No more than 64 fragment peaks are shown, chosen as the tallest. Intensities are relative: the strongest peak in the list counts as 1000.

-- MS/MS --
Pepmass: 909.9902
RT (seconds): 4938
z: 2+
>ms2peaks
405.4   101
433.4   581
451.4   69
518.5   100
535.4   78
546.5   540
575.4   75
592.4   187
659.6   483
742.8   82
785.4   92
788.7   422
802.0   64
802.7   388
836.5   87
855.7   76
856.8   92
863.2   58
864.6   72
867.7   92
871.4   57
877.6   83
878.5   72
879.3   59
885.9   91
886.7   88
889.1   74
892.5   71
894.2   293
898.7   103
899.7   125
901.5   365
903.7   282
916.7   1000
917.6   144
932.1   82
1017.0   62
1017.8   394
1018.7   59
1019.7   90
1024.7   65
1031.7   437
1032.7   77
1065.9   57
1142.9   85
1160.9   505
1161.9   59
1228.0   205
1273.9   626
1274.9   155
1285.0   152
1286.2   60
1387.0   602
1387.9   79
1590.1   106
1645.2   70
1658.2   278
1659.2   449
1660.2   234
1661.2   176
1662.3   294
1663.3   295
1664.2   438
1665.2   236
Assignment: [TMTpro]-QIIEDNPLGSLC[Carbamidomethyl]R
Match probability: 0.99
Other possibilities: none found
Modifications: a TMTpro tag on the N-terminus and carbamidomethylation on C12
Formula: C71[13C]7H132N20[15N]2O25S
Calculated mass: 1817.9630 Da
Precursor error: +1.6 ppm
Explained intensity: 65%
Cleavages seen: 9 of 12
From protein: 1-phosphatidylinositol 4,5-bisphosphate phosphodiesterase gamma-2 (PLCG2, P16885)
Location: 838-850
Precursor neutral mass: 1817.966 Da
Residues whose order the peaks leave open: P7-L8, S10-C12
Matched peaks: a1 at 405.4 | b1 at 433.4 | a2 or y4-NH3 at 518.5 | y4 at 535.4 | b2 at 546.5 | y5-NH3 at 575.4 | y5 at 592.4 | b3 at 659.6 | b4 at 788.7 | y7 at 802.7 | y8-H2O at 898.7 | y8-NH3 at 899.7 | p-H2O²⁺ at 901.5 | b5 at 903.7 | y8 at 916.7 | y8 isotope at 917.6 | b6 at 1017.8 | b6 isotope at 1018.7 | y9 at 1031.7 | y9 isotope at 1032.7 | y10-H2O at 1142.9 | y10 at 1160.9 | y10 isotope at 1161.9 | b8 at 1228.0 | y11 at 1273.9 | y11 isotope at 1274.9 | b9 at 1285.0 | y12 at 1387.0 | y12 isotope at 1387.9 | b12 at 1645.2

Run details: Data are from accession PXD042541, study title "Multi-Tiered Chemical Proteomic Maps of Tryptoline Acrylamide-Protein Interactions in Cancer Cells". Sample species: Homo sapiens. Experimental condition: strain: Ramos; material: cells. Protein digestion was performed with trypsin. The fragments were produced by CID. Fragment masses are of low resolution, good to about 0.5 m/z.